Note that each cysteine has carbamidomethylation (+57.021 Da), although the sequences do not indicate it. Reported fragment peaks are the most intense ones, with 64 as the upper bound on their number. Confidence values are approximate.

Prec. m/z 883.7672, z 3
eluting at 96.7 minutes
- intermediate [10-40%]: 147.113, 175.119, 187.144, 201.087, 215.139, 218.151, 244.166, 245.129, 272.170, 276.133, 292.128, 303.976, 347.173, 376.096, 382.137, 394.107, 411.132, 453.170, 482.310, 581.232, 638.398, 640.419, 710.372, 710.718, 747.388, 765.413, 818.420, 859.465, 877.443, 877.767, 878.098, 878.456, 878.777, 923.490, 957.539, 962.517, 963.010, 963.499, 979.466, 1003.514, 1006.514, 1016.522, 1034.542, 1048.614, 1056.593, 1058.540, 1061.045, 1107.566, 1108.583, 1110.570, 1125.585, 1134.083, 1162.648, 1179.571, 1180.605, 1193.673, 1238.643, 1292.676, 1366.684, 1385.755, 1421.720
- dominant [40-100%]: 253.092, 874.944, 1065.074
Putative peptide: DHEAQGSPNIDVFLGHINVEDITK at M+1
Probability: 75%
Other candidates: DHEAQGSPN[Deamidated]IDVFLGHINVEDITK (10%)
The extra dalton could be deamidation or an isotope peak.
Taxon: Bos taurus
Fragment matches for the leading candidate:
147.11: y1+
253.09: b2+
382.14: b3+
453.17: b4+
581.23: b5+
818.42: y7+
877.44: p-H2O+++
877.77: p-NH3+++
878.10: p-NH3+++ M+1
962.52: y17++
1034.54: y19++
1107.57: y10-H2O+
1108.58: y10-NH3+
1125.59: y10+
1134.08: y21++
1385.76: y12+

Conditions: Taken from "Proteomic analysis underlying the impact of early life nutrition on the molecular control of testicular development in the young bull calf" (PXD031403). The analysed material came from Bos taurus. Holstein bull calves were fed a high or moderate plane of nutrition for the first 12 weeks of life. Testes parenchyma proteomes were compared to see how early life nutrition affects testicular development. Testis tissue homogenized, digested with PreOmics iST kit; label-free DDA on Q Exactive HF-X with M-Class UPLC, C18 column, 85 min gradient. Experimental condition: material: testes parenchyma. For digestion, trypsin was used. Fragmented by HCD.